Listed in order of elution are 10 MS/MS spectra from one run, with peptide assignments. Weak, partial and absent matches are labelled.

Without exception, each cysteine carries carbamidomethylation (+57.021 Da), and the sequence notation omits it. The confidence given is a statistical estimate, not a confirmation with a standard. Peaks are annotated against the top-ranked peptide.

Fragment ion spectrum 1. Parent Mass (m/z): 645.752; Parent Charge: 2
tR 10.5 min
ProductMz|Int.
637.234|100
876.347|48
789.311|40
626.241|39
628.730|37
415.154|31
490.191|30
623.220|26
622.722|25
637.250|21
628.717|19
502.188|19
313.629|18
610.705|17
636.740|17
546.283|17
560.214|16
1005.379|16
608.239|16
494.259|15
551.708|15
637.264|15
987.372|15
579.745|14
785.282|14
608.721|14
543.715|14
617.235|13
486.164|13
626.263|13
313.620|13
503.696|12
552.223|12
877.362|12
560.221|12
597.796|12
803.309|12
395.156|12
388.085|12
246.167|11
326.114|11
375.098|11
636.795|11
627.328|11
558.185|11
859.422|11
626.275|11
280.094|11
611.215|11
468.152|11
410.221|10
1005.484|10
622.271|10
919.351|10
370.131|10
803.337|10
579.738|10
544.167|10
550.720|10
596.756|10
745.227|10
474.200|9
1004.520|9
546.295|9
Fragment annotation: 626.241 (y(4)), 789.311 (y(5)), 395.156 (y(5)^2), 876.347 (y(6)), 1005.379 (y(7)), 560.214 (y(8)^2), 617.235 (y(9)^2), 415.154 (b(4)), 502.188 (b(5)), 987.372 (y(7)-H2O), 551.708 (y(8)-NH3^2), 608.721 (y(9)-NH3^2), 785.282 (b(7)-NH3), 596.756 (p-H3PO4^2), 636.740 (p-H2O^2), 637.234 (p-NH3^2)
Sequence: GNNESYHY[Phospho]AR, fairly high
PTMs: phosphorylation on Y8; Organism: Homo sapiens; Residues whose order the peaks leave open: H7-R10

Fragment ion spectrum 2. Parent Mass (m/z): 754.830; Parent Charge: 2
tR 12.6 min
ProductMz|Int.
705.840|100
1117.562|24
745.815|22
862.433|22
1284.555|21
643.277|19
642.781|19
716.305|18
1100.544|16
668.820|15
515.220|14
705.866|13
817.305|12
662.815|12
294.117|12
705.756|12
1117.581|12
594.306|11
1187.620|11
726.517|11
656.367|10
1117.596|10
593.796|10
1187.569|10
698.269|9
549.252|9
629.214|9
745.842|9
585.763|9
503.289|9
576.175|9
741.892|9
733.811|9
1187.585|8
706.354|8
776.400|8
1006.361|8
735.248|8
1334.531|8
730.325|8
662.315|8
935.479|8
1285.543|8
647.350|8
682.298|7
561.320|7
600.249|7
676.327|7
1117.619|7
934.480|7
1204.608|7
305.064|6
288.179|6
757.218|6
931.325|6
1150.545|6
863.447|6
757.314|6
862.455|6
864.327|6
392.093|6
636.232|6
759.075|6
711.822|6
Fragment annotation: 503.289 (y(4)), 647.350 (y(6)), 862.433 (y(8)), 1117.562 (y(11)), 1284.555 (y(12)), 642.781 (y(12)^2), 392.093 (b(3)), 576.175 (b(5)), 1006.361 (b(10)), 1334.531 (b(13)), 1100.544 (y(11)-NH3), 593.796 (y(12)-H3PO4^2), 662.315 (y(13)-H3PO4^2), 294.117 (b(3)-H3PO4), 549.252 (b(6)-H3PO4), 629.214 (b(6)-H2O), 931.325 (b(9)-H2O), 705.840 (p-H3PO4^2), 745.815 (p-H2O^2), 305.064 (int. HS[Phospho]), 643.277 (y(12)^2 iso1), 662.815 (y(13)-H3PO4^2 iso1)
Sequence: SHS[Phospho]PSASQSGSQLR, high
PTMs: phosphorylation on S3; Organism: Homo sapiens; Residues whose order the peaks leave open: S1-H2, P4-S5, S7-Q8, S9-G10, S11-L13

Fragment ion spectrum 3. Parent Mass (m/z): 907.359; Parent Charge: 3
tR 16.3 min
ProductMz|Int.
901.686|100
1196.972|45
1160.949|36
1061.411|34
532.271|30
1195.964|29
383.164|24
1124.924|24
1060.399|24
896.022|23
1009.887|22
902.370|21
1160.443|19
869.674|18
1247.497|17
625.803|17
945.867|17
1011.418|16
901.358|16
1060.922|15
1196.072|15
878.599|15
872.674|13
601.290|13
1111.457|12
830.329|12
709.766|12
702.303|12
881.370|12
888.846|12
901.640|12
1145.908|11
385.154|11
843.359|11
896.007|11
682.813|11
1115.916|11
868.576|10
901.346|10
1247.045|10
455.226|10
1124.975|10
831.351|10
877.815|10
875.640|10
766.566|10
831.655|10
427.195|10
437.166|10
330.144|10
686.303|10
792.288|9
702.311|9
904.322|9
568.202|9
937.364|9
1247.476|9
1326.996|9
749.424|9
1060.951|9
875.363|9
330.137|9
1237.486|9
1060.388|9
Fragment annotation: 830.329 (y(16)^2), 1009.887 (y(19)^2), 1060.399 (y(20)^2), 1124.924 (y(21)^2), 1160.443 (y(22)^2), 1195.964 (y(23)^2), 330.144 (b(3)), 702.303 (b(7)), 831.351 (b(8)), 1061.411 (b(10)), 1011.418 (y(20)-H3PO4^2), 1115.916 (y(21)-H2O^2), 1111.457 (y(22)-H3PO4^2), 1237.486 (y(24)-H2O^2), 383.164 (b(4)-H2O), 901.358 (p-H2O^3), 901.686 (p-NH3^3), 1160.949 (y(22)^2 iso1)
Sequence: NNTAAETEDDESDGEDRGGGTS[Phospho]GSLR, very low / NNTAAETEDDESDGEDRGGGTSGS[Phospho]LR, very low / NNTAAETEDDESDGEDRGGGT[Phospho]SGSLR, very low / NNTAAETEDDES[Phospho]DGEDRGGGTSGSLR, very low
Localization is not certain.
Organism: Homo sapiens

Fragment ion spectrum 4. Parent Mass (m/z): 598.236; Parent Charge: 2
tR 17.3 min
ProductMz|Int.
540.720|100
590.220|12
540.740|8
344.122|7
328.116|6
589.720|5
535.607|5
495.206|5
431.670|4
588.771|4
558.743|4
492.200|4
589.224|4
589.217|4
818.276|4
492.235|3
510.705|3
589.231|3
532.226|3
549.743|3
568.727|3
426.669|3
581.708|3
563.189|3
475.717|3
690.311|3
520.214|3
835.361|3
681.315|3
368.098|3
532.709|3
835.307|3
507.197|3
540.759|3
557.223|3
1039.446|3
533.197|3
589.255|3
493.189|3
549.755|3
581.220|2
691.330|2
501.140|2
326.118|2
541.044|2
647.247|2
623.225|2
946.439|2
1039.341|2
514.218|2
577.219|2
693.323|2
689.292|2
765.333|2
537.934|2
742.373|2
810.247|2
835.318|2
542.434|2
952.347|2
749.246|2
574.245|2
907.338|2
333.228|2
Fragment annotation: 574.245 (y(3)), 426.669 (y(5)^2), 492.200 (y(6)^2), 540.720 (y(7)^2), 344.122 (b(3)), 507.197 (b(4)), 557.223 (y(3)-NH3), 835.318 (y(5)-NH3), 326.118 (b(3)-H2O), 589.231 (p-H2O^2), 589.720 (p-NH3^2)
Sequence: DPMYDRY[Phospho]R, fairly high
PTMs: phosphorylation on Y7; Organism: Homo sapiens; Residues whose order the peaks leave open: R6-R8

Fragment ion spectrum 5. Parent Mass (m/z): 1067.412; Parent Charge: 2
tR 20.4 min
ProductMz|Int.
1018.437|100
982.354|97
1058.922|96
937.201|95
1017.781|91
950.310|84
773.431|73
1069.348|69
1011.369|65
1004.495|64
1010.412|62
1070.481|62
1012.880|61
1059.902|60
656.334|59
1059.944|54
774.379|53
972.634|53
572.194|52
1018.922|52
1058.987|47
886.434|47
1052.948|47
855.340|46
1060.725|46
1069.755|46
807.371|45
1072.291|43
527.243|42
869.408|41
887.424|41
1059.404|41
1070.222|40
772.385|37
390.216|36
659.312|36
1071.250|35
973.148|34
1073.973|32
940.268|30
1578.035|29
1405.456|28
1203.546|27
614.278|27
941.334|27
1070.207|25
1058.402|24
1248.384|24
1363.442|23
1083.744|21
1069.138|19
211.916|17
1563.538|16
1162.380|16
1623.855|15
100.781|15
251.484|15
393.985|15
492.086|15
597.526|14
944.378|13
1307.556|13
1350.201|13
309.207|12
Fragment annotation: 1248.384 (y(10)), 982.354 (y(18)^2), 659.312 (b(8)), 772.385 (b(9)), 886.434 (b(10)), 869.408 (b(10)-NH3), 1070.481 (b(12)-NH3), 1018.437 (p-H3PO4^2), 1058.402 (p-H2O^2)
Sequence: IGGDAGTSLNSNDY[Phospho]GY[Phospho]GGQK, low

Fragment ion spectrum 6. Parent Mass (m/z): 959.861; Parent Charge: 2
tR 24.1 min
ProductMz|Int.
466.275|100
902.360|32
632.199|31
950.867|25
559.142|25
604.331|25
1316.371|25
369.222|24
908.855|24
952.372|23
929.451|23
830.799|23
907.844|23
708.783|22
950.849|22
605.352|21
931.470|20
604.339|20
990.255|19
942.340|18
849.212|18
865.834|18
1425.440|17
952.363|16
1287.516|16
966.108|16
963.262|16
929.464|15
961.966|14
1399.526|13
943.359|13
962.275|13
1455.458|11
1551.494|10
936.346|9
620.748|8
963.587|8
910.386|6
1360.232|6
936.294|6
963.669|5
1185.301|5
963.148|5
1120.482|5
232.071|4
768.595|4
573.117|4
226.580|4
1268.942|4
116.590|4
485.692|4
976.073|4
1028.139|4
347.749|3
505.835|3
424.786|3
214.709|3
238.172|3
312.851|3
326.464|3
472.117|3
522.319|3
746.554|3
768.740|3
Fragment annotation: 369.222 (y(3)), 466.275 (y(4)), 929.464 (y(7)), 1287.516 (y(9)), 708.783 (y(10)^2), 865.834 (y(12)^2), 632.199 (b(5)), 990.255 (b(7)), 1316.371 (b(9)), 1399.526 (y(10)-NH3), 907.844 (y(13)-NH3^2), 950.849 (p-H2O^2), 559.142 (int. AY[Phospho]ED)
Sequence: STAY[Phospho]EDY[Phospho]YYHPPPR, low / S[Phospho]TAYEDY[Phospho]YYHPPPR, very low / ST[Phospho]AYEDY[Phospho]YYHPPPR, very low
Localization is not certain.
Organism: Homo sapiens

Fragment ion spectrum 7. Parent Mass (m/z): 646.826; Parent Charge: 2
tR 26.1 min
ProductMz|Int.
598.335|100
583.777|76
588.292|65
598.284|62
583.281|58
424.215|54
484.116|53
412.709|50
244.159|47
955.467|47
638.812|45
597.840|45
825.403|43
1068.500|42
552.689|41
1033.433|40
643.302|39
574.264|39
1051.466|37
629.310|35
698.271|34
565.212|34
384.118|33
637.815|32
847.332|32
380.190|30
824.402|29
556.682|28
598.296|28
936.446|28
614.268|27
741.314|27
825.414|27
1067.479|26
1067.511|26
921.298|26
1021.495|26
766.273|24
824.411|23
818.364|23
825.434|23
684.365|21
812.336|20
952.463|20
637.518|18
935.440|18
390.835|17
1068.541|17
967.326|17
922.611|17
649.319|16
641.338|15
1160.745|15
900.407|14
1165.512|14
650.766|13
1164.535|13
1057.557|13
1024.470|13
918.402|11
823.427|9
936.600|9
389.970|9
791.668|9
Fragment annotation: 614.268 (y(4)), 824.411 (y(6)), 412.709 (y(6)^2), 952.463 (y(7)), 1067.479 (y(8)), 1164.535 (y(9)), 1021.495 (b(8)), 935.440 (y(7)-NH3), 574.264 (y(9)-NH3^2), 597.840 (p-H3PO4^2), 637.815 (p-H2O^2)
Sequence: KPDQPLY[Phospho]VPR, high
PTMs: phosphorylation on Y7; Organism: Homo sapiens; Residues whose order the peaks leave open: P5-L6, Y7-V8, P9-R10

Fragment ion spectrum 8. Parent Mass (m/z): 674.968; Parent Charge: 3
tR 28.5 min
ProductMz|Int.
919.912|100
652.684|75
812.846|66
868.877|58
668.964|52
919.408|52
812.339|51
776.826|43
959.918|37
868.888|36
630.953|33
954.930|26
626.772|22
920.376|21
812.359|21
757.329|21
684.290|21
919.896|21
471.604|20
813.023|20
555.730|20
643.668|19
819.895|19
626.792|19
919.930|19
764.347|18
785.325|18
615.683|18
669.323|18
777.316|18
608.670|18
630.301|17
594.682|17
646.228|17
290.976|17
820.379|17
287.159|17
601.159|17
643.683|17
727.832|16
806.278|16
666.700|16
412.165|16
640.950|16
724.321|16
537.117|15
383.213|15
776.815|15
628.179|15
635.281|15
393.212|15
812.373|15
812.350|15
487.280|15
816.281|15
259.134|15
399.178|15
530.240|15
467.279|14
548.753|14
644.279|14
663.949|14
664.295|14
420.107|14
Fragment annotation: 776.826 (y(13)^2), 812.339 (y(14)^2), 868.888 (y(15)^2), 919.408 (y(16)^2), 954.930 (y(17)^2), 530.240 (y(9)-H2O^2), 727.832 (y(13)-H3PO4^2), 819.895 (y(15)-H3PO4^2), 668.964 (p-H2O^3), 919.912 (y(16)^2 iso1)
Sequence: NATLAWDSSHSSIQNS[Phospho]PK, medium / NATLAWDSSHSS[Phospho]IQNSPK, very low
Localization is not certain.
Organism: Homo sapiens

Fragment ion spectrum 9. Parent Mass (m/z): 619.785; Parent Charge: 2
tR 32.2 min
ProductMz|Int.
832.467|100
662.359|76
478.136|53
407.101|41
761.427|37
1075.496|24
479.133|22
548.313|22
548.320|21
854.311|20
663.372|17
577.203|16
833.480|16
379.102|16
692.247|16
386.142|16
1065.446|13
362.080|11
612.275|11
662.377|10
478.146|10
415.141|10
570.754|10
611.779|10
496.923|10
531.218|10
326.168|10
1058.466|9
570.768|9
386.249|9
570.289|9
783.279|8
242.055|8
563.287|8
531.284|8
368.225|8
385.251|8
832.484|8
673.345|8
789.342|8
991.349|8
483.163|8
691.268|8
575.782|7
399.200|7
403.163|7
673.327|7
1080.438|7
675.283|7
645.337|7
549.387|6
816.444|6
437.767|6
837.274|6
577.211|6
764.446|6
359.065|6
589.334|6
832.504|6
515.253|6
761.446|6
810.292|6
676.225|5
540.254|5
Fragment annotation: 385.251 (y(3)), 548.320 (y(4)), 662.359 (y(5)), 761.427 (y(6)), 832.467 (y(7)), 1075.496 (y(8)), 407.101 (b(2)), 478.136 (b(3)), 577.203 (b(4)), 854.311 (b(6)), 368.225 (y(3)-NH3), 531.284 (y(4)-NH3), 645.337 (y(5)-NH3), 1058.466 (y(8)-NH3), 837.274 (b(6)-NH3), 379.102 (a(2))
Sequence: YY[Phospho]AVNYPLR, fairly high / Y[Phospho]YAVNYPLR, very low
Localization is not certain.
PTMs: phosphorylation on Y2; Organism: Homo sapiens; Residues whose order the peaks leave open: P7-R9

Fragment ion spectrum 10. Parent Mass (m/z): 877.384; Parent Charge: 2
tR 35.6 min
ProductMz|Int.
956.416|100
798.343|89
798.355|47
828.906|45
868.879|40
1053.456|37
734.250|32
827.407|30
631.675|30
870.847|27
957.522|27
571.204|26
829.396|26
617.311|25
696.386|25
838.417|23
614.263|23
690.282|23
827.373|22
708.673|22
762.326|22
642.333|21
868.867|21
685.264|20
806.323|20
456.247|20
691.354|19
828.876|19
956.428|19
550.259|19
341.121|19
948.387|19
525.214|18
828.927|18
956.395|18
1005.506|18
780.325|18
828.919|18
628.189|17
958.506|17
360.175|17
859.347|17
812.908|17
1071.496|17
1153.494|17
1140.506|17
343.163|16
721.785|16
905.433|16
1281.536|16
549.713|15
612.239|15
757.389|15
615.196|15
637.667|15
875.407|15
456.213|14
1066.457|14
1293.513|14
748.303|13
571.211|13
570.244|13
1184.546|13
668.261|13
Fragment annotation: 614.263 (y(4)), 859.347 (y(7)), 956.416 (y(8)), 571.211 (b(4)), 685.264 (b(5)), 798.343 (b(6)), 1053.456 (b(9)), 1140.506 (b(10)), 550.259 (y(4)-CH4SO), 1005.506 (y(9)-CH4SO), 1281.536 (y(11)-NH3), 780.325 (b(6)-H2O), 868.867 (p-NH3^2), 343.163 (int. LDN), 456.247 (int. LDNL)
Sequence: VY[Phospho]LDNLPSASM[Oxidation]YER, fairly high
PTMs: phosphorylation on Y2 and oxidation on M11; Organism: Homo sapiens; Residues whose order the peaks leave open: V1-D4, S8-A9, M11-R14

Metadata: The sample is from Homo sapiens. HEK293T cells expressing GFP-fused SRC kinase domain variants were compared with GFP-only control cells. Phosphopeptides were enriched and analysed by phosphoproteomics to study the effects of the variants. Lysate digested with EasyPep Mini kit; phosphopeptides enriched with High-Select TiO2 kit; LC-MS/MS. Sample conditions: strain: HEK293T; material: cell lysate; extract: TiO2 phosphopeptide enrichment. Proteins were proteolysed with trypsin.